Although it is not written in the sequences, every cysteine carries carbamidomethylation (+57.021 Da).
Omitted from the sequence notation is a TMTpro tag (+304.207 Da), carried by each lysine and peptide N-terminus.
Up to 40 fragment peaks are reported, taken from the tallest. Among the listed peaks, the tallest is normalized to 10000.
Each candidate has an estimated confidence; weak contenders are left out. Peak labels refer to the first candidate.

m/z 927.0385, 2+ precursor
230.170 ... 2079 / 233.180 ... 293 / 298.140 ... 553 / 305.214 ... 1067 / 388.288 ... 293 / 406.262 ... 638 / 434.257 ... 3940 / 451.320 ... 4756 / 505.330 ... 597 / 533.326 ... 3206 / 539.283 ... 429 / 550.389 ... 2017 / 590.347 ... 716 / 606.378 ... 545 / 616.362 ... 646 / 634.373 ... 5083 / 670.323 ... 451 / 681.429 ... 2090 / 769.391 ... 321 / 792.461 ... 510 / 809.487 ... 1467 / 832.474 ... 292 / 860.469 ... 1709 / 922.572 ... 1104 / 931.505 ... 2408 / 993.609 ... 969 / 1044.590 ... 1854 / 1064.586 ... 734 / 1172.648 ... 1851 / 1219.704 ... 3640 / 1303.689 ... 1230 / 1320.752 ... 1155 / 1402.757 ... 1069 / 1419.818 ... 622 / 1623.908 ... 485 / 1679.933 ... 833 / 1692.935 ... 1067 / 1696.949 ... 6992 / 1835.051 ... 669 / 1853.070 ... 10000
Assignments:
- 298.140: internal PEA
- 305.214: cleaved tag
- 406.262: a1
- 434.257: b1
- 451.320: y1
- 505.330: a2
- 533.326: b2
- 539.283: internal PEALQ
- 550.389: y2
- 606.378: a3
- 616.362: b3-H2O
- 634.373: b3
- 670.323: internal PEALQM
- 681.429: y3
- 792.461: y4-NH3
- 809.487: y4
- 832.474: a5
- 860.469: b5
- 922.572: y5
- 931.505: b6
- 993.609: y6
- 1044.590: b7
- 1172.648: b8
- 1219.704: y8
- 1303.689: b9
- 1320.752: y9
- 1402.757: b10
- 1419.818: y10
- 1853.070: p
Match: EVTPEALQMVK
Confidence: near certain
PTMs: only the fixed ones
Calculated mass: 1852.0625 Da
Error: -0.0 ppm
Backbone bonds with an ion: 9 of 10
From protein: Multifunctional protein ADE2 isoform X1 (PAICS, A0A9F2KTK4)
Protein positions: 492-502
Protein's organism: Python bivittatus
Neutral mass: 1852.062 Da

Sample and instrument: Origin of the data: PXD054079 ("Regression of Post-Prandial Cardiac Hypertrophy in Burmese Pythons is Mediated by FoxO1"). Sample species: Python bivittatus. Recorded for this sample: material: heart ventricle tissue; mixed: pooled feeding timepoints (TMT multiplex). Digested with trypsin. Data were collected on Q Exactive HF-X. Charge deconvolution was applied to those fragments whose charge was readable.